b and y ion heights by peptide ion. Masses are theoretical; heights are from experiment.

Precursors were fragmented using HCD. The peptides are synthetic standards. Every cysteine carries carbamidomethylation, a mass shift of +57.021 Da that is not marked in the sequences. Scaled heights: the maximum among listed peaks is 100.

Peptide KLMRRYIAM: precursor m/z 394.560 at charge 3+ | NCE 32
```text
150.058|32 = y1
221.095|9 = y2
343.218|3 = b5(2+)
405.226|8 = y6(2+)
424.750|5 = b6(2+)
470.746|19 = y7(2+)
481.292|8 = b7(2+)
516.810|3 = b8(2+)
527.288|100 = y8(2+)
```

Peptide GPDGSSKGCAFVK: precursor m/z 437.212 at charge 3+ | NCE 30
```text
147.113|100 = y1
155.081|59 = b2
246.181|25 = y2
270.108|13 = b3
405.221|14 = y7(2+)
448.737|25 = y8(2+)
464.287|9 = y4
492.253|14 = y9(2+)
520.763|47 = y10(2+)
578.277|97 = y11(2+)
681.339|52 = y6
809.434|12 = y7
```

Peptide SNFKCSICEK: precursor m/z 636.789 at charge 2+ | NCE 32
```text
147.113|15 = y1
202.082|72 = b2
349.151|12 = b3
436.186|42 = y3
462.717|18 = y7(2+)
477.246|1 = b4
536.252|32 = y8(2+)
549.270|12 = y4
593.273|12 = y9(2+)
636.302|35 = y5
637.276|76 = b5
724.308|6 = b6
796.333|100 = y6
837.392|8 = b7
924.428|47 = y7
997.423|1 = b8
1071.496|24 = y8
1126.466|3 = b9
```

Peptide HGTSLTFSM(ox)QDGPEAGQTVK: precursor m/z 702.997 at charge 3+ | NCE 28
```text
147.113|46 = y1
347.229|21 = y3
415.224|57 = y8(2+)
416.203|9 = b8(2+)
443.735|22 = y9(2+)
496.251|28 = b5
532.309|49 = y5
565.278|14 = y11(2+)
597.299|41 = b6
603.346|51 = y6
732.389|20 = y7
744.367|86 = b7
829.441|63 = y8
831.400|39 = b8
886.463|100 = y9
978.435|26 = b9
1001.490|54 = y10
1129.548|25 = y11
```